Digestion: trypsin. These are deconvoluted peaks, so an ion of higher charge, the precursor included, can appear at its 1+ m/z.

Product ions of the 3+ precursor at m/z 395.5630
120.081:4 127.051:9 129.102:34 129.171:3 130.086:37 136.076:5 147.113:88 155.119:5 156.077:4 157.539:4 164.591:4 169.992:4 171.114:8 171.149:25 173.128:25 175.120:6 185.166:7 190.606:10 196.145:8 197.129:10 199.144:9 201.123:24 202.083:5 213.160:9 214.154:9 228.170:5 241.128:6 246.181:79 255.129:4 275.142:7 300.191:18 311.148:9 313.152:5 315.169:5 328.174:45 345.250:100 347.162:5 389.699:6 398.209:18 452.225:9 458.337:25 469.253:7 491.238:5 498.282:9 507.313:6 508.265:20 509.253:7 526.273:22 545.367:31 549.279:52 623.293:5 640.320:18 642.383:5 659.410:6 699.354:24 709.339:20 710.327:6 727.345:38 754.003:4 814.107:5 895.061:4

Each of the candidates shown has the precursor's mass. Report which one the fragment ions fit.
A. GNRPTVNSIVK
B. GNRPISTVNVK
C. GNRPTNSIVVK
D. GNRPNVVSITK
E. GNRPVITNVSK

C; GNRPTNSIVVK. Count of matched b and y ions: 7 for A, 5 for B, 13 for C, 4 for D and 4 for E.

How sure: 0.99
Fragment matches: {"345.250": "y3", "147.113": "y1", "246.181": "y2", "328.174": "b3", "727.345": "b7", "130.086": "y1-17", "129.102": "y1-18", "545.367": "y5", "171.149": "int. VV-28", "458.337": "y4", "173.128": "y3^2", "201.123": "int. SI", "699.354": "a7", "526.273": "b5", "508.265": "b5-18", "709.339": "b7-18", "300.191": "int. SIV", "640.320": "b6", "213.160": "int. IV", "311.148": "b3-17", "199.144": "int. VV", "498.282": "a5", "509.253": "b5-17", "185.166": "int. IV-28", "469.253": "int. NRPT", "710.327": "b7-17", "507.313": "y9^2", "659.410": "y6", "228.170": "y2-18", "313.152": "int. PTN", "202.083": "int. NS", "315.169": "int. NSI", "642.383": "y6-17", "623.293": "b6-17", "255.129": "b5-17^2", "156.077": "b3-17^2", "164.591": "b3^2"}